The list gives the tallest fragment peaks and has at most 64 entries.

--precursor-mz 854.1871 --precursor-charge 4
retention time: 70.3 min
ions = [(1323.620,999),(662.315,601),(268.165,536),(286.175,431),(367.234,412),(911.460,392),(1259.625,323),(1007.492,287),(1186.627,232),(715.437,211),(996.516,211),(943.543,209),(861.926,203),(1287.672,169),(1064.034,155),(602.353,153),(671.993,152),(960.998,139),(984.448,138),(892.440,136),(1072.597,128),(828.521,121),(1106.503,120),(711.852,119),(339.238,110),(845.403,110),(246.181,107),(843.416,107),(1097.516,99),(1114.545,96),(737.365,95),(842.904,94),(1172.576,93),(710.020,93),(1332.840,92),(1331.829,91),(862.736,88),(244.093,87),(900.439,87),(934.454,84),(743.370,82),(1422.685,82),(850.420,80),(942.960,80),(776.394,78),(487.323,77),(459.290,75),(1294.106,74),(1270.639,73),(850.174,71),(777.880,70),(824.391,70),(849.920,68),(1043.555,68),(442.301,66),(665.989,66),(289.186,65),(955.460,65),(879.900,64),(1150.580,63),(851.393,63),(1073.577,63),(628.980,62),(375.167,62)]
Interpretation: DGRAGVVANDAGDRVTPAVVAYSENEEIVGLAAK, probability 90%
Modified residues: none | Formula: C145H237N43O52 | Theoretical neutral mass: 3412.7223 Da | Precursor error: -0.9 ppm | Explained intensity: 33% | Protein match: Heat shock 70 kDa protein 14 (HSPA14, Q0VDF9) | Residues: 20-53 | Measured neutral mass: 3412.719 Da | Residues whose order the peaks leave open: D1-N9, A11-T16, P17-A18, S23-E24, N25-V29, G30-L31, A32-K34
Peak annotations: {"289.186": "y3", "459.290": "y5", "1043.555": "y10", "1259.625": "y12", "1422.685": "y13", "711.852": "y13 2+", "1287.672": "y25 2+", "955.460": "b10", "777.880": "b16 2+", "861.926": "b18 2+", "911.460": "b19 2+", "960.998": "b20 2+", "996.516": "b21 2+", "849.920": "parent-NH3 4+", "244.093": "internal DAG", "268.165": "internal PAV", "367.234": "internal PAVV", "850.174": "parent-NH3 4+ isotope", "850.420": "parent-NH3 4+ 2nd isotope"}

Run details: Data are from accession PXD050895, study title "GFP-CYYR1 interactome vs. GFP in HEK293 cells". This one is from Homo sapiens. Experimental condition: strain: HEK293; material: cell lysate; extract: GFP-Trap affinity pull-down. The digesting enzyme was trypsin. The instrument was Q Exactive HF-X, and the fragmentation method was HCD.